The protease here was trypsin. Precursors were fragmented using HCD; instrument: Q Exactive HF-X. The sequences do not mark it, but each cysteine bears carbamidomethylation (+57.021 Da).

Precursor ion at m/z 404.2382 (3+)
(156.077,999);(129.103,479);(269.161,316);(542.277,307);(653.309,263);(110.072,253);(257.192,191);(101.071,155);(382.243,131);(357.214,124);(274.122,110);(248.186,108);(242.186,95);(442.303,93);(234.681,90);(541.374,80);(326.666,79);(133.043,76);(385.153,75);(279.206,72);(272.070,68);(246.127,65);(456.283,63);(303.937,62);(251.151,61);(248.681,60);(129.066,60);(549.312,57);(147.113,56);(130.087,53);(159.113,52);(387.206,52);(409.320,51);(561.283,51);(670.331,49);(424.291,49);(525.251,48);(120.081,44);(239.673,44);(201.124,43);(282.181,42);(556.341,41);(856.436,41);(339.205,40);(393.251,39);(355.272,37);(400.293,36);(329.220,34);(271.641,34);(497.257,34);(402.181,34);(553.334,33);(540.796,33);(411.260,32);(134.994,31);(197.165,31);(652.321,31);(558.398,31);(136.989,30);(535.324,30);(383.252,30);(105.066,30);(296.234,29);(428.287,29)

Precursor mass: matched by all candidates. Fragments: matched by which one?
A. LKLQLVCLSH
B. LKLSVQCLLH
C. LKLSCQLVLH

It is B, LKLSVQCLLH.

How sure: secure
Fragment matches: 101.071 [imm Q] | 110.072 [imm H] | 133.043 [imm C(cam)] | 156.077 [y1] | 201.124 [LS internal] | 242.186 [b2] | 246.127 [CL-CO internal] | 251.151 [y2-H2O] | 269.161 [y2] | 271.641 [y4++] | 274.122 [CL internal] | 329.220 [KLS internal] | 355.272 [b3] | 382.243 [y3] | 387.206 [CLL internal] | 402.181 [QCL internal] | 424.291 [b4-H2O] | 428.287 [KLSV internal] | 442.303 [b4] | 540.796 [y9-NH3++] | 541.374 [b5] | 542.277 [y4] | 549.312 [y9++] | 653.309 [y5-NH3] | 670.331 [y5] | 856.436 [y7]